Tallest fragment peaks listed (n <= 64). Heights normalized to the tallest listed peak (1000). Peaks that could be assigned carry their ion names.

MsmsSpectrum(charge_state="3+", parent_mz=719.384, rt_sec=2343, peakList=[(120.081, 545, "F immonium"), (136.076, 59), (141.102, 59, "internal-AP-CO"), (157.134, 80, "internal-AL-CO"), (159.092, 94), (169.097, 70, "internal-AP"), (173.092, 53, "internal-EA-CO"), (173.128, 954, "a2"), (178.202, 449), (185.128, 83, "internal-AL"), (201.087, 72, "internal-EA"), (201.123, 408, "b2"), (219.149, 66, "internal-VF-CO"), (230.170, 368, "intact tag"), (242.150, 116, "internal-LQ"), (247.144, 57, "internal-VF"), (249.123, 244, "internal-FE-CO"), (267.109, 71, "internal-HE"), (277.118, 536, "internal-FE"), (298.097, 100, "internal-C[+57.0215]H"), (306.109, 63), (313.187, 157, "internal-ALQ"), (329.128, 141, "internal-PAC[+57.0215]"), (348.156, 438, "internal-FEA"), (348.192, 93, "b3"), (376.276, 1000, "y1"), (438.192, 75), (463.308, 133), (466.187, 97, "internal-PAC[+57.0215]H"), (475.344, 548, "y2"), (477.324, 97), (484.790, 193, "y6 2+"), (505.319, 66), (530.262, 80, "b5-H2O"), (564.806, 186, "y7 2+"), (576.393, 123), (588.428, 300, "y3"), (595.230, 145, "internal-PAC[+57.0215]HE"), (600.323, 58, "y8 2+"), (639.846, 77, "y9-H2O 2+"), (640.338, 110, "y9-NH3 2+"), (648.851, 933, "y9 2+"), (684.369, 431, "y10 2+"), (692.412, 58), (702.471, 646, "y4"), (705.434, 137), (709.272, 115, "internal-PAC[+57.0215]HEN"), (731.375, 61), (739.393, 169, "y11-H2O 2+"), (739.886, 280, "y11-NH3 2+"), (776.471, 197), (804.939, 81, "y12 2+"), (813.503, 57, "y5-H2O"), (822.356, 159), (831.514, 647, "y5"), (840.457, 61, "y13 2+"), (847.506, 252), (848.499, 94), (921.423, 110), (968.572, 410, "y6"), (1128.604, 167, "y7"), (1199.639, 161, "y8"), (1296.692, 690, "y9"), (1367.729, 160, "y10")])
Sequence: TVFEALQAPAC[+57.0215]HENLVK[+229.1629] (prob. 99%)
Formula: C93[13C]4H155N24[15N]O28S
Explained intensity: 85%
Bond coverage: 14 of 16
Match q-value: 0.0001
Protein: AP-2 complex subunit alpha-2 (Ap2a2, P17427)
Residues: 481-497
Observed mass: 2155.130 Da

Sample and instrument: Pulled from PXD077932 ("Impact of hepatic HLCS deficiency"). Material from Mus musculus was analysed. Sample details: run type: fraction series; material: liver; genotype: Hlcs floxed; time: 24 h fasted; tmt mix: eGFP-injected control and iCre-injected Hlcs liver knockout; fraction: 1. Cleaved with trypsin. MS instrument: Orbitrap Fusion Lumos | fragmentation: HCD.